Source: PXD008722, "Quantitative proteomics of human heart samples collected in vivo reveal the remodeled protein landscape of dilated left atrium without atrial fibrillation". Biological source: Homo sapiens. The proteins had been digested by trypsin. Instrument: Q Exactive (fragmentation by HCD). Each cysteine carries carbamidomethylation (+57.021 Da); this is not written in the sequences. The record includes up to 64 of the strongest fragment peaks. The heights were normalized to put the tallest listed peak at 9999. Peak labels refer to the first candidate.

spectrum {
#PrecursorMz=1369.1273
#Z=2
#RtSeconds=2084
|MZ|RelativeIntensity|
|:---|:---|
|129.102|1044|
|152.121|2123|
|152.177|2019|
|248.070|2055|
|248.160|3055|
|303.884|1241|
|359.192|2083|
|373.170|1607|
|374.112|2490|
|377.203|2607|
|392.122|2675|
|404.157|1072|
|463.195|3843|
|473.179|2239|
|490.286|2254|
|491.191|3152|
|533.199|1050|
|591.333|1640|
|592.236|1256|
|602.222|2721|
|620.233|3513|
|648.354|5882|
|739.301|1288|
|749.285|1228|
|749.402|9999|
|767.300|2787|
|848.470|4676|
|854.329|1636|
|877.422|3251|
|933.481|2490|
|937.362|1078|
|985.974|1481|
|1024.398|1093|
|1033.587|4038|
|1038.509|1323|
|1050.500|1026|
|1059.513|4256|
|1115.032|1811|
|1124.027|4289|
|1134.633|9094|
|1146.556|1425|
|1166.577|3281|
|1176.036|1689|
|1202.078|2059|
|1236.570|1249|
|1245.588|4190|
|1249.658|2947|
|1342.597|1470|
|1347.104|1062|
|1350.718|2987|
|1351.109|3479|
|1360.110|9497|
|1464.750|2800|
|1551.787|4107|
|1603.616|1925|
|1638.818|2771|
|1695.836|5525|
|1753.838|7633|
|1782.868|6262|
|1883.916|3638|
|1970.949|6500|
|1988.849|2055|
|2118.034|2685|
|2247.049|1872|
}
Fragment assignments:
y1-H2O+ 129.102
b2+ 248.070
y2+ 248.160
y3-H2O+ 359.192
internal-SGVE 373.170
b4-H2O+ 374.112
y3+ 377.203
b4+ 392.122
internal-CSGV 404.157
a5+ 463.195
b5-H2O+ 473.179
y4+ 490.286
b5+ 491.191
y5+ 591.333
a6+ 592.236
b6-H2O+ 602.222
b6+ 620.233
y6+ 648.354
a7+ 739.301
b7-H2O+ 749.285
y7+ 749.402
b7+ 767.300
y8+ 848.470
b8+ 854.329
b9-H2O+ 937.362
y20++ 985.974
b10-H2O+ 1024.398
y10+ 1033.587
y21-H2O++ 1050.500
y21++ 1059.513
y22-H2O++ 1115.032
y22++ 1124.027
y11+ 1134.633
y24++ 1202.078
y25++ 1245.588
y12+ 1249.658
y13+ 1350.718
prec-H2O++ 1360.110
y14+ 1464.750
y15+ 1551.787
b16+ 1603.616
y16+ 1638.818
y17+ 1695.836
y18+ 1782.868
y19+ 1883.916
y20+ 1970.949
b20+ 1988.849
y22+ 2247.049
Rank 1: SCSGVEFSTSGSSNTDTGKVTGTLETK [confident, 99%]
Elemental formula: C110H181N31O48S | Calculated monoisotopic mass: 2736.2396 Da | Precursor mass error: +0.2 ppm | Matched intensity: 80% | Bond coverage: 23 of 26 | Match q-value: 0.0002 | From protein: Non-selective voltage-gated ion channel VDAC2 (VDAC2, P45880) | Measured neutral mass: 2736.240 Da